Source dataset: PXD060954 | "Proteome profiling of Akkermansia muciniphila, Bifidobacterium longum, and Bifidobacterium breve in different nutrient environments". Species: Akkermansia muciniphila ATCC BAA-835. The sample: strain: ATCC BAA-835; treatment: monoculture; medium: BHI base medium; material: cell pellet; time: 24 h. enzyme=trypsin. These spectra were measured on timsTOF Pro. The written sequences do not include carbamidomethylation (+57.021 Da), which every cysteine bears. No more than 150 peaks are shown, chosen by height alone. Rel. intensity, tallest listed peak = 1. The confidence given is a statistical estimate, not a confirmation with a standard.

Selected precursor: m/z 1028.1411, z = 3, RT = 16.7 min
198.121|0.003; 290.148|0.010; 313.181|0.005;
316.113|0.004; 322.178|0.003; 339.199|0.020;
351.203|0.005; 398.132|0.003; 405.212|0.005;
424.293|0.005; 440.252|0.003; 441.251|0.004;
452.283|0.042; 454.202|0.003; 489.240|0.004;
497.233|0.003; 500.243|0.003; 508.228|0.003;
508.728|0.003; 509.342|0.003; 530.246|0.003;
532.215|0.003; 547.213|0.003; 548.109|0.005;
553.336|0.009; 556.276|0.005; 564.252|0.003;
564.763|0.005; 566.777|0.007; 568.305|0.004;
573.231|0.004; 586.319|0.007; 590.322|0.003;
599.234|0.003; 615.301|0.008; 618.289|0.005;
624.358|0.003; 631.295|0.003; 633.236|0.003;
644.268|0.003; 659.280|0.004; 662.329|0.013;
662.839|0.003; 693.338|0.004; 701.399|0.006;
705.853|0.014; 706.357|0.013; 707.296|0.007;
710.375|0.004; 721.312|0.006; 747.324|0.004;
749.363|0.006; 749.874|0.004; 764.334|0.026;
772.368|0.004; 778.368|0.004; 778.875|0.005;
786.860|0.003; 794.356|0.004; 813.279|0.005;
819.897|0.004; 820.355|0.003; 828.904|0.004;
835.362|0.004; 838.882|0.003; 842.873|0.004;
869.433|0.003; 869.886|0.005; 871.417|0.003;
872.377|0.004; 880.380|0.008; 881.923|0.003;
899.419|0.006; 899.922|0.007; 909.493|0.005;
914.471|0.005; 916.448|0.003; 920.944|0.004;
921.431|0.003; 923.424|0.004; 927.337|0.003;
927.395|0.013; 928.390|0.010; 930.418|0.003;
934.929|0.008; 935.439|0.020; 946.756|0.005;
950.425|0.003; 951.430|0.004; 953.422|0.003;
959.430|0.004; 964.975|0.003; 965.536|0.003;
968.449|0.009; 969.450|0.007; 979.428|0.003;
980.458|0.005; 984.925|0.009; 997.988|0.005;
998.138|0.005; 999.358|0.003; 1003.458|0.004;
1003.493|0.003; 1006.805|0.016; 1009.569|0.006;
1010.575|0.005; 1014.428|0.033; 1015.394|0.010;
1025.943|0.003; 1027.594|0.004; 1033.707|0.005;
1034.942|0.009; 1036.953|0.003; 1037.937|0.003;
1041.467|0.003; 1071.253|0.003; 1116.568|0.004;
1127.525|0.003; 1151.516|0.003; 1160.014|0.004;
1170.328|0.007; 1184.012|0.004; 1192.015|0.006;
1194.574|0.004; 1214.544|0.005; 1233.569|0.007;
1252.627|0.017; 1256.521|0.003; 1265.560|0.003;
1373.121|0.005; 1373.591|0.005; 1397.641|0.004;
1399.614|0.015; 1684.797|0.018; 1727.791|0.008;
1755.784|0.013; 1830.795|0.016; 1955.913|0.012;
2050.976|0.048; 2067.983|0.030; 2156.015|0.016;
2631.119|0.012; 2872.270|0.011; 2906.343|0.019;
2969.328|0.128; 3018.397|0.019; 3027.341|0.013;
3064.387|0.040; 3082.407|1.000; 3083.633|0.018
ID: IPQLTFENATHASSGEGGASISYM[Oxidation]QAQDR [0.90]
Modified residues: oxidation on M24
Elemental formula: C129H200N38O48S
Theoretical neutral mass: 3081.4098 Da
Error: -2.7 ppm
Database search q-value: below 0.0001
Protein: Secreted protein (Amuc_0355, B2UMY8)
Interpreted peaks:
parent 3082.407
y_28 2969.328
b_21-H2O 2050.976
b_4 452.283
y_8 1014.428
y_6 764.334
b_3 339.199
b_11 1252.627
parent-CH4SO³⁺ 1006.805
b_22 2156.015
y_18 1830.795
y_13 1399.614
b_13²⁺ 705.853
b_12²⁺ 662.329
y_7 927.395
b_13²⁺ M+1 706.357
b_20 1955.913
y_25 2631.119
y_27 2872.270
y_2 290.148
b_5 553.336
y_20²⁺ 1034.942
y_17²⁺ 880.380
b_19²⁺ 934.929
b_18²⁺ M+1 899.922
b_24²⁺ 1233.569
y_23²⁺ 1192.015
b_14²⁺ 749.363
b_18²⁺ 899.419
y_10 1214.544
a_4 424.293
y_4 489.240
y_23-CH4SO²⁺ 1160.014
y_8-CH4SO M+1 951.430
y_8-CH4SO 950.425
b_23-NH3²⁺ 1151.516
y_9 1127.525
b_3-NH3 322.178
y_24²⁺ 1265.560
y_20-H2O²⁺ 1025.943
y_24-H2O²⁺ 1256.521
internal PQLT 440.252
y_9²⁺ 564.252